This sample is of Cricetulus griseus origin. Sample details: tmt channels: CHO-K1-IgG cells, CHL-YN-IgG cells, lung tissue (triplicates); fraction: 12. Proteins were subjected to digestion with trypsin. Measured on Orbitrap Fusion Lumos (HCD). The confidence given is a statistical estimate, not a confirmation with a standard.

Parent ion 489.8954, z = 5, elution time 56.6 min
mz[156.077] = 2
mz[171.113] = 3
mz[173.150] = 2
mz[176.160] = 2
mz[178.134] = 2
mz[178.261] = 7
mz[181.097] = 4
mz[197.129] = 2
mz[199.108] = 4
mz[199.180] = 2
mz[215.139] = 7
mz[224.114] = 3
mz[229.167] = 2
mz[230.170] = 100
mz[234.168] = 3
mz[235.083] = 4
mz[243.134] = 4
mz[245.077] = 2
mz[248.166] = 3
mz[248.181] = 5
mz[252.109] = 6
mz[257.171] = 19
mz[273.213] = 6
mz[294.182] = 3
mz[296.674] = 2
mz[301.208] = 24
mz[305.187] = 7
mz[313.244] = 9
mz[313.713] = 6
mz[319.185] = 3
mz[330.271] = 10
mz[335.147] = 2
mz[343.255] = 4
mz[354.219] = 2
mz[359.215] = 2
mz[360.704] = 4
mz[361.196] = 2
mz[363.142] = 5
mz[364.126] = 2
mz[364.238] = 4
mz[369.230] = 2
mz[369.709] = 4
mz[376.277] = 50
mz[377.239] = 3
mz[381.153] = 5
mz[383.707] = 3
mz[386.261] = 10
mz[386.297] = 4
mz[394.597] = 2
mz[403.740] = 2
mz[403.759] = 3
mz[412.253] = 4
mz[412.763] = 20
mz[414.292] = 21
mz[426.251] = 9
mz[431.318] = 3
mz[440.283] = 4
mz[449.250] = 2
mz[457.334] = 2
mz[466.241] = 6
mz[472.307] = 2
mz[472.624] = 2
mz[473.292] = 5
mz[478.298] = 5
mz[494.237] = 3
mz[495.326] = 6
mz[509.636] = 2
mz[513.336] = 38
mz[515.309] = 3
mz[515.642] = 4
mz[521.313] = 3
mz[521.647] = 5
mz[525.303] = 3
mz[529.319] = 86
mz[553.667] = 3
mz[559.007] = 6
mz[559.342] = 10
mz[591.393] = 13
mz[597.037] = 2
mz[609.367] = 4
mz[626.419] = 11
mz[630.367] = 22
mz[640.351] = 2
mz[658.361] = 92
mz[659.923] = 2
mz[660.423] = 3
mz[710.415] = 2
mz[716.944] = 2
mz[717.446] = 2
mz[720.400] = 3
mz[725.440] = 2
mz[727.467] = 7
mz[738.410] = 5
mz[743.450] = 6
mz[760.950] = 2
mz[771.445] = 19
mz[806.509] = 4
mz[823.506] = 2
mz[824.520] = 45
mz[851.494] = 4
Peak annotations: 376.277 (y1+ +K(+229.16)) | 513.336 (y2+ +H) | 257.171 (y2++) | 626.419 (y3+ +L) | 313.713 (y3++) | 727.467 (y4+ +T) | 364.238 (y4++) | 824.520 (y5+ +P) | 412.763 (y5++) | 591.393 (y6++ +K(+229.16)) | 394.597 (y6+++) | 659.923 (y7++ +H) | 440.283 (y7+++) | 716.944 (y8++ +N) | 478.298 (y8+++) | 521.313 (y9+++ +E) | 559.007 (y10+++ +L) | 301.208 (b1+ +(+229.16)-A) | 414.292 (b2+ +L) | 529.319 (b3+ +D) | 658.361 (b4+ +E) | 771.445 (b5+ +I) | 495.326 (y2-H2O+) | 806.509 (y5-H2O+) | 403.759 (y5-H2O++) | 640.351 (b4-H2O+) | 273.213 (a1+) | 386.297 (a2+) | 630.367 (a4+) | 743.450 (a5+) | 171.113 (internal PT-CO) | 181.097 (internal PT-H2O) | 197.129 (internal TL-H2O) | 199.108 (internal PT) | 215.139 (internal TL) | 224.114 (internal NH-CO) | 243.134 (internal EI) | 245.077 (internal DE) | 252.109 (internal NH) | 363.142 (internal ENH-H2O) | 381.153 (internal ENH) | 449.250 (internal PTLH) | 494.237 (internal LENH) | 609.367 (internal NHK(+229.16)) | 738.410 (internal ENHK(+229.16)) | 230.170 (tag ion) | 521.647 (y9+++ M+1) | 559.342 (y10+++ M+1) | 717.446 (y8++ M+1)
Peptide: (+229.16)-ALDEILENHK(+229.16)PTLHK(+229.16)
Estimated probability: 99%
Chemical formula: C102[13C]12H188N25[15N]3O30 | Error: +1.9 ppm | Explained intensity: 80% | Order not shown by the fragments: none